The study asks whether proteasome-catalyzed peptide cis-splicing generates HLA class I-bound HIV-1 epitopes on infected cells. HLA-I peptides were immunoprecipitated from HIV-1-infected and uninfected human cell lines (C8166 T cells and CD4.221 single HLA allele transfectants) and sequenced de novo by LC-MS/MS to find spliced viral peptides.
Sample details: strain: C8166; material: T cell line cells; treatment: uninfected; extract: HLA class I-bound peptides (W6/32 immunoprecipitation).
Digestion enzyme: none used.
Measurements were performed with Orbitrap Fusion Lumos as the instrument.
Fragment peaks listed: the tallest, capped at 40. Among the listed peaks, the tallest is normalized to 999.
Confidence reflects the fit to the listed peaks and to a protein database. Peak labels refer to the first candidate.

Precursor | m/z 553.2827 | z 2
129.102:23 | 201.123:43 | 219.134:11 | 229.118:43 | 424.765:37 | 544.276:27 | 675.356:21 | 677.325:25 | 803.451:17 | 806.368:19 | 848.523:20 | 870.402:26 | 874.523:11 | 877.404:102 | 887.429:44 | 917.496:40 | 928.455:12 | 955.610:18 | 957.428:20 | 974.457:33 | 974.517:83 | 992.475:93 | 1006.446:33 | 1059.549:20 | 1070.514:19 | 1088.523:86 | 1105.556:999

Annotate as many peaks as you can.
y2+ 219.134; y5+ 675.356; y6+ 803.451; y7+ 917.496; y8+ 974.517; b7+ 887.429; b8+ 974.457; y2-H2O+ 201.123; b7-NH3+ 870.402; b8-NH3+ 957.428; precursor-H2O++ 544.276; precursor+ 1105.556

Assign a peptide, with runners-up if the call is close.
MGNKRWNSL (confidence 99%)

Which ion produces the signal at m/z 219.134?
At m/z 219.134: y2+, corresponding to the last 2 residues (SL), charge 1+.